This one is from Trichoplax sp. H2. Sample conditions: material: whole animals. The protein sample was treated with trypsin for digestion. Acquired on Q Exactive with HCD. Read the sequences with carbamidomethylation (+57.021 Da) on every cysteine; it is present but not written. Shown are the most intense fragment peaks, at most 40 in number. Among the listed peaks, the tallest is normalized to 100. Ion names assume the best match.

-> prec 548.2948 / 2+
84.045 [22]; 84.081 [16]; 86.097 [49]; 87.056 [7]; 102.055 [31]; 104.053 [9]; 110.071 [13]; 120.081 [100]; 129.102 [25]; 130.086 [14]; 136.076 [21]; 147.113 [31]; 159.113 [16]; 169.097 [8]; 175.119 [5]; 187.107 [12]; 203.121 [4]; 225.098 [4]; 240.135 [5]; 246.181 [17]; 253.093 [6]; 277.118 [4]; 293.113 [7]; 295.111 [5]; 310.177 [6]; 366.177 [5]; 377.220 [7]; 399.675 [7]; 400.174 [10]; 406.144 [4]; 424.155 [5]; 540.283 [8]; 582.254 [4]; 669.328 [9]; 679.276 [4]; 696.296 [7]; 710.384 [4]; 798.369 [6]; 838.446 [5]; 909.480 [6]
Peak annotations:
- 84.081: immonium K-NH3
- 86.097: immonium L/I
- 129.102: y1-H2O
- 130.086: y1-NH3
- 136.076: immonium Y
- 147.113: y1
- 159.113: a2
- 169.097: b2-H2O
- 187.107: b2
- 240.135: b3-H2O
- 310.177: y2
- 710.384: y5
- 838.446: y7
- 909.480: y8
Leading candidate: VSAGAWTIYK
Est. probability: 0.99
Other contenders: none
PTMs: none; Formula: C52H78N12O14; Cleavages seen: 5 of 9; Measured neutral mass: 1094.575 Da